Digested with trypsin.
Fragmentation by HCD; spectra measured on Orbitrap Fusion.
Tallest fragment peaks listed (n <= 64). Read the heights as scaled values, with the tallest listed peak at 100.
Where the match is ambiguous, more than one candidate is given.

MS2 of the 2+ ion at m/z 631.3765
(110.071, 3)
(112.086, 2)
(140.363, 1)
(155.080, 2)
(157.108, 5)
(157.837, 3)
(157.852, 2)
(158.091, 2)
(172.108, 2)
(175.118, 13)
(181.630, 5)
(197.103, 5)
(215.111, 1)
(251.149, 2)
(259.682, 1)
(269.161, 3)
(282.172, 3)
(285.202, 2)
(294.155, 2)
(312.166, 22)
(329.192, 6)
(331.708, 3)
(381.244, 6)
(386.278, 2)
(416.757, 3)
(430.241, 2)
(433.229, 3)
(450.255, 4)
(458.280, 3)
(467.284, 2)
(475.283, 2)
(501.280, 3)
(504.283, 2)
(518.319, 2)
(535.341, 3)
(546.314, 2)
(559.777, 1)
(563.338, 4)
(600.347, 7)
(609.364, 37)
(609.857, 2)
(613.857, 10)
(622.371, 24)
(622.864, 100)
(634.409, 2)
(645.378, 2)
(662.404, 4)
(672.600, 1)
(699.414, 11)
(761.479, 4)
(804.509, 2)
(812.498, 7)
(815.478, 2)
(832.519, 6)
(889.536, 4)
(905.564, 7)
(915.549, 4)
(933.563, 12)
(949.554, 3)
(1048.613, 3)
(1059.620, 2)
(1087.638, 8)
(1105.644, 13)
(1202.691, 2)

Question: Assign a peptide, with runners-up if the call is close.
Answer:
#1 RGVHIVVATPGR	very strong

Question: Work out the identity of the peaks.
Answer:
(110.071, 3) [imm. H]
(112.086, 2) [imm. R-NH3]
(140.363, 1) [?]
(155.080, 2) [internal-PG]
(157.108, 5) [y1-H2O]
(157.837, 3) [?]
(157.852, 2) [?]
(158.091, 2) [y1-NH3]
(172.108, 2) [?]
(175.118, 13) [y1]
(181.630, 5) [?]
(197.103, 5) [b2-NH3]
(215.111, 1) [y2-NH3]
(251.149, 2) [internal-HI]
(259.682, 1) [?]
(269.161, 3) [?]
(282.172, 3) [?]
(285.202, 2) [a3]
(294.155, 2) [internal-GVH]
(312.166, 22) [y3-NH3]
(329.192, 6) [y3]
(331.708, 3) [b6 2+]
(381.244, 6) [b7 2+]
(386.278, 2) [?]
(416.757, 3) [b8 2+]
(430.241, 2) [y4]
(433.229, 3) [b4-NH3]
(450.255, 4) [b4]
(458.280, 3) [b9-H2O 2+]
(467.284, 2) [b9 2+]
(475.283, 2) [y9 2+]
(501.280, 3) [y5]
(504.283, 2) [?]
(518.319, 2) [?]
(535.341, 3) [?]
(546.314, 2) [b5-NH3]
(559.777, 1) [?]
(563.338, 4) [b5]
(600.347, 7) [y6]
(609.364, 37) [?]
(609.857, 2) [?]
(613.857, 10) [?]
(622.371, 24) [prec-H2O 2+]
(622.864, 100) [prec-NH3 2+]
(634.409, 2) [?]
(645.378, 2) [b6-NH3]
(662.404, 4) [b6]
(672.600, 1) [?]
(699.414, 11) [y7]
(761.479, 4) [b7]
(804.509, 2) [?]
(812.498, 7) [y8]
(815.478, 2) [b8-NH3]
(832.519, 6) [b8]
(889.536, 4) [?]
(905.564, 7) [a9]
(915.549, 4) [b9-H2O]
(933.563, 12) [b9]
(949.554, 3) [y9]
(1048.613, 3) [y10]
(1059.620, 2) [?]
(1087.638, 8) [b11]
(1105.644, 13) [y11]
(1202.691, 2) [?]

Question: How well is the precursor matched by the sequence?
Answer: With a calculated m/z of 631.3780, the error comes to -2.4 ppm.

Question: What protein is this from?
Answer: DEAD-box ATP-dependent RNA helicase 35 (RH35, Q9LU46), residues 277 to 288.